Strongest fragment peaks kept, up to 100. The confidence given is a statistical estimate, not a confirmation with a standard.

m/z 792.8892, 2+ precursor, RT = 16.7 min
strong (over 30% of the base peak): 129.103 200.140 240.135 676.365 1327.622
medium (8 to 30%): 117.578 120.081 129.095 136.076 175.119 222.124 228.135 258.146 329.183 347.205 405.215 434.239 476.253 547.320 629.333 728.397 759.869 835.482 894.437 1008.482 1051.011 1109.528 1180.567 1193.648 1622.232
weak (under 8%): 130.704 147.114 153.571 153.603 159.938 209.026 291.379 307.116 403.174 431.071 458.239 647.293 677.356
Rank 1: EKFATNW[+31.9898]ELSTAR
How sure: 0.90
Formula: C69H105N19O24
Mass error: +3.7 ppm
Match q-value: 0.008
From protein: OmpA-like domain-containing protein (NITMOv2_2507, A0A0K2GD97)
Residues: 439-451
Protein's organism: Nitrospira moscoviensis
Neutral mass: 1583.764 Da
Order taken from the database: E1-K2, T11-A12
Peak identities: 240.135 is b2-H2O, 1327.622 is y11, 676.365 is y6, 175.119 is y1, 1180.567 is y10, 1109.528 is y9, 405.215 is b3, 434.239 is y4, 258.146 is b2, 120.081 is immonium F, 1008.482 is y8, 547.320 is y5, 894.437 is y7, 347.205 is y3, 476.253 is b4, 458.239 is b4-H2O

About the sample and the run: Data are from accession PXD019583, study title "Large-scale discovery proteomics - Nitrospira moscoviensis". Sample from Nitrospira moscoviensis. Sample conditions: strain: M-1; genome: NZ_CP011801.1; material: cells; medium: NOB mineral salts medium with nitrite; setting: membrane bioreactor, steady state; extract: membrane protein fraction (DDM solubilised). Protein cleavage by trypsin. Acquisition instrument: Q Exactive.